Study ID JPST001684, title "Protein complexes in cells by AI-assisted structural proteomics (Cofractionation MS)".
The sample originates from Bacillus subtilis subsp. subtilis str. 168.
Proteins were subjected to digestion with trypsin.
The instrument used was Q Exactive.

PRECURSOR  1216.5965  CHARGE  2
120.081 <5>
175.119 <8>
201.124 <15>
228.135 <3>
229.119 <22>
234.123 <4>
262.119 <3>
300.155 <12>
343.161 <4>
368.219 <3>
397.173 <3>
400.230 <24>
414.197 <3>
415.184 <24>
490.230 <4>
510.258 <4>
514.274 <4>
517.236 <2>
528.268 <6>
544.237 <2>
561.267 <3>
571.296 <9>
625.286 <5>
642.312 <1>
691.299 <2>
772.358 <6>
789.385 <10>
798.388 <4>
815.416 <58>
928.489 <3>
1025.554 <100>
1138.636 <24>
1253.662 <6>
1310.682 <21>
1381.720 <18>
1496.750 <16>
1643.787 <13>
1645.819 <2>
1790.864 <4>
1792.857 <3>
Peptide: DLADLNFFDAGDIPLPFGNPQR (very high)
Modifications: none
Elemental formula: C111H162N28O34
Precursor mass error: -1.0 ppm
Explained intensity: 92%
Bonds covered: 17 of 21
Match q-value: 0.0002
Species: Bacillus subtilis
Observed mass: 2431.178 Da
Residues whose order the peaks leave open: D1-L2, P14-L15, P16-F17, P20-Q21
Ion assignments:
- y1, 175.119
- y3, 400.230
- y4, 514.274
- y5, 571.296
- y7, 815.416
- y9, 1025.554
- y10, 1138.636
- y11, 1253.662
- y12, 1310.682
- y13, 1381.720
- y14, 1496.750
- b2, 229.119
- b3, 300.155
- b4, 415.184
- b5, 528.268
- b6, 642.312
- b7, 789.385
- y7-NH3, 798.388
- b4-H2O, 397.173
- b5-H2O, 510.258
- b6-NH3, 625.286
- b7-NH3, 772.358
- a2, 201.124
- int. LN, 228.135
- int. NF-CO, 234.123
- int. NF, 262.119
- int. DLN, 343.161
- int. ADLN, 414.197
- int. DLNF, 490.230
- immonium F, 120.081